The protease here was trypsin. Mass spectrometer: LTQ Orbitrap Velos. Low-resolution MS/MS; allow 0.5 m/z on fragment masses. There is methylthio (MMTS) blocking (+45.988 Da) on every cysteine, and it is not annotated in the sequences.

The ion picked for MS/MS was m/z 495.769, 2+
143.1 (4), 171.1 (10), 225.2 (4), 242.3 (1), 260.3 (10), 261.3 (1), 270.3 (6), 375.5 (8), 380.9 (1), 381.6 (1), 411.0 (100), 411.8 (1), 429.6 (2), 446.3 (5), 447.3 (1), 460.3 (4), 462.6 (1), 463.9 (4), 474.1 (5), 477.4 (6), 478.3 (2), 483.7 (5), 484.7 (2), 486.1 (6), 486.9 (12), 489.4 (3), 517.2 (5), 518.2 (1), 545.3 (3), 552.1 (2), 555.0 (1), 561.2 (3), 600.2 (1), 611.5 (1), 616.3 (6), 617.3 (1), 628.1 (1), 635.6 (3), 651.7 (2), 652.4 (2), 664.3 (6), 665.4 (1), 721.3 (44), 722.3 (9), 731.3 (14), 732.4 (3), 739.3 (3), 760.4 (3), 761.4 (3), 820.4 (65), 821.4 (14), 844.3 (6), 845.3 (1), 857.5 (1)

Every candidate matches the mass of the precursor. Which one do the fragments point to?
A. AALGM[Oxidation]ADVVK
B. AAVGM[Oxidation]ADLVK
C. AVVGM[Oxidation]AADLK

Selected: C, AVVGM[Oxidation]AADLK. How many b and y ions does each candidate match? 3 for A, 9 for B and 16 for C.

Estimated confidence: 99%
Peak labels:
  143.1 a(2)
  171.1 b(2)
  260.3 y(2)
  411.0 y(8)(2+)
  460.3 y(9)(2+)
  474.1 b(5)
  486.9 prec-H2O(2+)
  545.3 b(6)
  616.3 b(7)
  617.3 b(7) 13C
  664.3 y(6)
  665.4 y(6) 13C
  721.3 y(7)
  722.3 y(7) 13C
  731.3 b(8)
  732.4 b(8) 13C
  820.4 y(8)
  821.4 y(8) 13C
  844.3 b(9)
  845.3 b(9) 13C